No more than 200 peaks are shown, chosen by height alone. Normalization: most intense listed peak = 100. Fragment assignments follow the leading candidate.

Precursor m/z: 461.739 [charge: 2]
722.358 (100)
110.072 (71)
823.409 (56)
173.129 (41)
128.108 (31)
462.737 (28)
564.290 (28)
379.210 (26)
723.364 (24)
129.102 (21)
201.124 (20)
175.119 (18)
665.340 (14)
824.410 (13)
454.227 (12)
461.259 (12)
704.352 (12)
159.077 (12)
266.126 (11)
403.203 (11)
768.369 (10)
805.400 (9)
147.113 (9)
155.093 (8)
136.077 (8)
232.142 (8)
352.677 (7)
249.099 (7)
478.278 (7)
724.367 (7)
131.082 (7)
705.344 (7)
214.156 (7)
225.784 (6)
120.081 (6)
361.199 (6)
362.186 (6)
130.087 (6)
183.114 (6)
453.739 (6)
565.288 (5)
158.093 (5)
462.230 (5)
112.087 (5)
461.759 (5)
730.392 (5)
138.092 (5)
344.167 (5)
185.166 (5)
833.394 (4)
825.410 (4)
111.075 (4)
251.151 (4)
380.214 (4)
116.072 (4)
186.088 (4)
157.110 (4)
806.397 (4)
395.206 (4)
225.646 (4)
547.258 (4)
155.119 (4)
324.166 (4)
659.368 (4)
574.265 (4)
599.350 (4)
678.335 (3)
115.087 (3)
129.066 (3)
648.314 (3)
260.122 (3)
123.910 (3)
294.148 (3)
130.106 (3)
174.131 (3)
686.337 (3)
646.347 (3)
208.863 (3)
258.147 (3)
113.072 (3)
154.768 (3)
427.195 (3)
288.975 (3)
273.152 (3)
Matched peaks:
175.119	y1 +R
232.142	y2 +G
379.210	y3 +F
564.290	y5 +GQ
665.340	y6 +T
722.358	y7 +G
823.409	y8 +T
201.124	b2 +VT
258.147	b3 +G
157.110	y1-H2O
158.093	y1-NH3
361.199	y3-H2O
362.186	y3-NH3
648.314	y6-NH3
324.166	y6-H2O^2+
704.352	y7-H2O
352.677	y7-H2O^2+
805.400	y8-H2O
403.203	y8-H2O^2+
183.114	b2-H2O
173.129	a2
131.082	TG-CO internal
159.077	TG internal
186.088	GQ internal
112.087	R-NH3 immonium
120.081	F immonium
174.131	a2 isotope
380.214	y3 isotope
565.288	y5 isotope
723.364	y7 isotope
724.367	y7 2nd isotope
806.397	y8-H2O isotope
824.410	y8 isotope
825.410	y8 2nd isotope
Leading candidate: VTGTGQFGR - confident, 99%
Mods: none
Formula: C39H63N13O13
Monoisotopic mass: 921.4668 Da
Matched intensity: 56%
Bond coverage: 7 of 8

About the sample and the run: The sample analysed here came from Triticum aestivum. Experimental condition: material: protoplasts; genotype: transient expression of TaSGT1-GFP; treatment: bait TaSGT1-GFP; time: 16 h after transfection; extract: immunoprecipitation eluate. The proteins underwent trypsin digestion. Precursor fragmentation: HCD.